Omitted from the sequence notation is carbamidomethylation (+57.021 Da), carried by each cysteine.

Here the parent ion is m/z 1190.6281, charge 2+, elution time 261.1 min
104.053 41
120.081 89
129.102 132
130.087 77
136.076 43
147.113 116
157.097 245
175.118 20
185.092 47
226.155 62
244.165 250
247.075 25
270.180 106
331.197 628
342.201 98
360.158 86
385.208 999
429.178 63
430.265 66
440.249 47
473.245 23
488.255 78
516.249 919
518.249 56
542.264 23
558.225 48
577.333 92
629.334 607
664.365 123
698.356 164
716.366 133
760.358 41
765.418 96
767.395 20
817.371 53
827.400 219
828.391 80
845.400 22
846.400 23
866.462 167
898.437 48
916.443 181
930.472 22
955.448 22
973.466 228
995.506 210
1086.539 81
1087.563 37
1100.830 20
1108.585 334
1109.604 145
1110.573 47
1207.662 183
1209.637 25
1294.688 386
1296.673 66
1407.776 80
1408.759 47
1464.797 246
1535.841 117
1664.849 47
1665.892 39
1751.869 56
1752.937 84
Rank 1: (+43.01)-LIDMLSEAGLSVIETTSFVSPK
Confidence: confident, 99%
Modified residues: carbamylation on the N-terminus | Calculated monoisotopic mass: 2379.2243 Da | Mass error: +7.3 ppm | Explained intensity: 87% | Bond coverage: 21 of 21 | Protein's organism: Homo sapiens
Peak annotations:
  385.208 b(3)
  516.249 b(4)
  331.197 y(3)
  629.334 b(5)
  1294.688 y(12)
  1108.585 y(10)
  244.165 y(2)
  1464.797 y(14)
  157.097 b(1)
  973.466 b(9)
  827.400 b(7)-18
  995.506 y(9)
  1207.662 y(11)
  916.443 b(8)
  866.462 y(8)
  698.356 b(6)-18
  716.366 b(6)
  129.102 a(1)
  664.365 y(6)
  1535.841 y(15)
  147.113 y(1)
  270.180 b(2)
  342.201 internal-VIE
  765.418 y(7)
  577.333 y(5)
  120.081 immonium F
  360.158 internal-IDM
  1086.539 b(10)
  1407.776 y(13)
  488.255 a(4)
  130.087 y(1)-17
  430.265 y(4)
  226.155 y(2)-18
  898.437 b(8)-18
  185.092 internal-SP
  104.053 immonium M
  247.075 internal-DM
  473.245 internal-IDML
  846.400 b(7)+i
  845.400 b(7)
  955.448 b(9)-18

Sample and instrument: Source organism: Homo sapiens. Recorded for this sample: material: cell line; strain: KURAMOCHI. Peptides were produced with trypsin as the protease. Ion dissociation was performed by HCD.